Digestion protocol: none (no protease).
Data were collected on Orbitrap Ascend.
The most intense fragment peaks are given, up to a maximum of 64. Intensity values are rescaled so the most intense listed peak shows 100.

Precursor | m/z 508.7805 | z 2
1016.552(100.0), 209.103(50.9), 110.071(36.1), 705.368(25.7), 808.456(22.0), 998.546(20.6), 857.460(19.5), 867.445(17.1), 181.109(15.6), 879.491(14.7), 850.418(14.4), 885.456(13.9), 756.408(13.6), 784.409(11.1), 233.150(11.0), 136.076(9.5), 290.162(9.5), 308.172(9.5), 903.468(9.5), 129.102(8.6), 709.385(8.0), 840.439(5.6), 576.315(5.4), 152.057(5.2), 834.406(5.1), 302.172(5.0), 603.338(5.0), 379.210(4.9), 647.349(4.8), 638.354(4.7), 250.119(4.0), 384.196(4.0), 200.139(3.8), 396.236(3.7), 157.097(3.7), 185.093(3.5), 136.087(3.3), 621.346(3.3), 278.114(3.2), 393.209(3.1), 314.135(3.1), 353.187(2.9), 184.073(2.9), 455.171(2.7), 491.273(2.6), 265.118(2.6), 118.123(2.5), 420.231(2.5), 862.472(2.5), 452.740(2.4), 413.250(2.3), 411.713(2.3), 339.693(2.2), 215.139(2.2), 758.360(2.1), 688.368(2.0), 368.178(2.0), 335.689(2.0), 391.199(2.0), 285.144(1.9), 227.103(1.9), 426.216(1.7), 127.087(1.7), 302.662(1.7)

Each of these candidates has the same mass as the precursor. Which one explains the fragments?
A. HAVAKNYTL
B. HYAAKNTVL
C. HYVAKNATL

Best fit: A

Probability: 99%
Identified fragments: immonium H (110.07); immonium Y (136.08); a2 (181.11); internal AK (200.14); b2 (209.10); y2-18 (215.14); y2 (233.15); internal NY-28 (250.12); internal YT (265.12); internal NY (278.11); b3-18 (290.16); b6-18^2 (302.17); b6-17^2 (302.66); b3 (308.17); b4 (379.21); b7-17^2 (384.20); internal VAKN (413.25); b6-18 (603.34); b6 (621.35); y5 (638.35); y6 (709.39); b7 (784.41); y7 (808.46); a8 (857.46); y8-17 (862.47); b8-18 (867.45); y8 (879.49); b8 (885.46); parent (1016.55)